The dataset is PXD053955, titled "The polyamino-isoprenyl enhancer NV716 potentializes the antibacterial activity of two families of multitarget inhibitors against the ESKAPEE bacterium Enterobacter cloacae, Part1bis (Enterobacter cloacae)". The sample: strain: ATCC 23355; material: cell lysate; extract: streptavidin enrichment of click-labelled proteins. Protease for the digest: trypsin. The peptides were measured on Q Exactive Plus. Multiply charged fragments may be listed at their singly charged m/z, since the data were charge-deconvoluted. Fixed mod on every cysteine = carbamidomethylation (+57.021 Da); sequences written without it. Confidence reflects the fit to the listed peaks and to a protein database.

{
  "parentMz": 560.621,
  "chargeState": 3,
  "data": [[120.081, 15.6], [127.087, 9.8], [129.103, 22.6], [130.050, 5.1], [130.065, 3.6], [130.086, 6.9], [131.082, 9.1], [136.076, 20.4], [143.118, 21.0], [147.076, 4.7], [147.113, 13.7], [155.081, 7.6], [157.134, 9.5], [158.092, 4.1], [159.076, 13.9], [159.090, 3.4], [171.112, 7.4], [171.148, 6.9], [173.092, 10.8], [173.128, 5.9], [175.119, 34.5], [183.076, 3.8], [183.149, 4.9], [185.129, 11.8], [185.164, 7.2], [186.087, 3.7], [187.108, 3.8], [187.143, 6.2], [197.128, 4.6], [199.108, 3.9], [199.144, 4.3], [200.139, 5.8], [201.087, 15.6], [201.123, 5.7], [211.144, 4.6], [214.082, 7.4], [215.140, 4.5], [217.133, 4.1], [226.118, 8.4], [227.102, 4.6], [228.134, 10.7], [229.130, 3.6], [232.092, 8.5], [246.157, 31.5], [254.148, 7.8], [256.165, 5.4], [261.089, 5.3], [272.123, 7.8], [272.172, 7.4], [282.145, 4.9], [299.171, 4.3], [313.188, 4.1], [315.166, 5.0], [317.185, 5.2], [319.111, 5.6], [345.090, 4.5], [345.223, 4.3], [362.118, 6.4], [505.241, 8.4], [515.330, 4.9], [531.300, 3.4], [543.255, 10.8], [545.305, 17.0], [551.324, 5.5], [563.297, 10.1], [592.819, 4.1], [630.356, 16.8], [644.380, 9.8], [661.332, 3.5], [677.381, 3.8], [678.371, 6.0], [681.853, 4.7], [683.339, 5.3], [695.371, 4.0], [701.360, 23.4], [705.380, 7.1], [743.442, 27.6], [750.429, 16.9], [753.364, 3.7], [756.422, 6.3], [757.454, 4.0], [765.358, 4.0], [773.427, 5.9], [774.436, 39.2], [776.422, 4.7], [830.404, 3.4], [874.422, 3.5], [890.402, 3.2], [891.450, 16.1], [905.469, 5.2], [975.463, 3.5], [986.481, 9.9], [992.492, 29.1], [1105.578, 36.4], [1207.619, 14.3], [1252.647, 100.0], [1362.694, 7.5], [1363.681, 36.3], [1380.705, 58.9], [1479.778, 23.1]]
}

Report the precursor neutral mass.
1678.841 Da, calculated as (m/z − 1.00728) × 3.

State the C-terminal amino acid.
Arginine (R).

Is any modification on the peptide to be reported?
None to report.

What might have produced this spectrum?
#1 EAVQFLTGEYRNPR - firm, 99%

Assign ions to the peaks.
* 175.12 = y1
* 272.17 = y2
* 705.38 = y5
* 891.45 = y7
* 992.49 = y8
* 1105.58 = y9
* 1252.65 = y10
* 1380.71 = y11
* 1479.78 = y12
* 201.09 = b2
* 158.09 = y1-17
* 874.42 = y7-17
* 1362.69 = y11-18
* 1363.68 = y11-17
* 681.85 = y11-18(2+)
* 183.08 = b2-18
* 282.15 = b3-18
* 173.09 = a2
* 131.08 = internal TG-28
* 143.12 = internal AV-28
* 159.08 = internal TG
* 171.11 = internal AV
* 187.14 = internal LT-28
* 197.13 = internal LT-18
* 200.14 = internal VQ-28
* 215.14 = internal LT
* 228.13 = internal VQ
* 299.17 = internal AVQ
* 120.08 = Imm-F
* 136.08 = Imm-Y

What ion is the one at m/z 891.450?
The peak at m/z 891.450 is assigned to y7, which represents the last 7 residues (GEYRNPR), charge 1+.